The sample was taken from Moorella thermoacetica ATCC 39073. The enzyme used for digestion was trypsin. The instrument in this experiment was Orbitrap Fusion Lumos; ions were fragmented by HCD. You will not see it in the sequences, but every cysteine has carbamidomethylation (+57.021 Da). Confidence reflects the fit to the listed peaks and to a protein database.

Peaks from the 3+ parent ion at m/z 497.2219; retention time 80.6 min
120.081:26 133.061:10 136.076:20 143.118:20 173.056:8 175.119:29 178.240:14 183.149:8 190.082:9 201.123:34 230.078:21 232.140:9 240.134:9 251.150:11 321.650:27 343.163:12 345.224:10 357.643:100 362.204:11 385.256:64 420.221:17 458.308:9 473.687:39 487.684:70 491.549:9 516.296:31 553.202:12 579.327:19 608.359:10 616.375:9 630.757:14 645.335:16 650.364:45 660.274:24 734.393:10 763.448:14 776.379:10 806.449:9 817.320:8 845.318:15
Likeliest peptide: GIYQVDMEMPIR plus a calcium ion in place of two protons (+37.947 Da), site not determined (fairly high, 90%)
Precursor neutral mass: 1488.644 Da
Peak labels:
120.081 26 ?
133.061 10 ?
136.076 20 Y immonium
143.118 20 a2
173.056 8 ?
175.119 29 y1
178.240 14 ?
183.149 8 ?
190.082 9 ?
201.123 34 ?
230.078 21 ?
232.140 9 ?
240.134 9 ?
251.150 11 ?
321.650 27 ?
343.163 12 ?
345.224 10 ?
357.643 100 ?
362.204 11 ?
385.256 64 y3
420.221 17 ?
458.308 9 ?
473.687 39 ?
487.684 70 ?
491.549 9 precursor-NH3^3
516.296 31 y4
553.202 12 ?
579.327 19 ?
608.359 10 ?
616.375 9 ?
630.757 14 ?
645.335 16 y5
650.364 45 ?
660.274 24 y10^2
734.393 10 ?
763.448 14 ?
776.379 10 y6
806.449 9 ?
817.320 8 a7
845.318 15 b7